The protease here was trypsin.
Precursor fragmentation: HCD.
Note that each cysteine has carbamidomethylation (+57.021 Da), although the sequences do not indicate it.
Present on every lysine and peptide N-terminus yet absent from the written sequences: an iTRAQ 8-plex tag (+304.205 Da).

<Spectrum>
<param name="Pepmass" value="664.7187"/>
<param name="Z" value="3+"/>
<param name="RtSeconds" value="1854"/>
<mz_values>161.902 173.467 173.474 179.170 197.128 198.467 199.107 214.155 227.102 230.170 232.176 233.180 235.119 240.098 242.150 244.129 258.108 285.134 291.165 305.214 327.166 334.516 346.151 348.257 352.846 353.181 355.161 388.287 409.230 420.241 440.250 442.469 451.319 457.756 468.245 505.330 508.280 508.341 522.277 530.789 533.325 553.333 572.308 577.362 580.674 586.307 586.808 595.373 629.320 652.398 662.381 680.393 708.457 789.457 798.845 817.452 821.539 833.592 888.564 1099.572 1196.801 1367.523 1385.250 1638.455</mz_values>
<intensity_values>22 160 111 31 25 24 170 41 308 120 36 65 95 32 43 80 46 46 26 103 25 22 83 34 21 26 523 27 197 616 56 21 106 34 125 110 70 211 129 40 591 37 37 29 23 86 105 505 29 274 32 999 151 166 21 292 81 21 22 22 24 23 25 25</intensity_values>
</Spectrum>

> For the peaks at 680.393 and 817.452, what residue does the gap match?
The gap equals 137.059 and corresponds to histidine (H), which has a residue mass of 137.059.

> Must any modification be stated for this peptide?
The answer is no.

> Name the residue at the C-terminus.
K (lysine).

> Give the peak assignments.
internal PE-CO = 199.107 | internal QL-CO = 214.155 | internal PE = 227.102 | internal HP = 235.119 | internal EQ-H2O = 240.098 | internal QL = 242.150 | internal EQ = 258.108 | internal FH = 285.134 | cleaved tag = 305.214 | internal PEQ = 355.161 | b(4)++ = 409.230 | b(1) = 420.241 | y(1) = 451.319 | b(5)++ = 457.756 | internal PEQL = 468.245 | a(2) = 505.330 | y(2) = 508.341 | b(6)++ = 522.277 | b(2) = 533.325 | y(3)-H2O = 577.362 | b(7)++ = 586.307 | b(7)++ isotope = 586.808 | y(3) = 595.373 | a(3) = 652.398 | b(3)-H2O = 662.381 | b(3) = 680.393 | y(4) = 708.457 | a(4) = 789.457 | b(4) = 817.452 | y(5) = 821.539

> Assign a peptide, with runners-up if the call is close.
#1 DLFHPEQLISGK | 0.99

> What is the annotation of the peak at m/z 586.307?
The peak at m/z 586.307 comes from b(7)++, that is, the first 7 residues (DLFHPEQ), charge 2+.

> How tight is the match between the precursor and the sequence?
Theoretical m/z 664.7173; mass error +2.1 ppm.

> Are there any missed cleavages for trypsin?
There are none.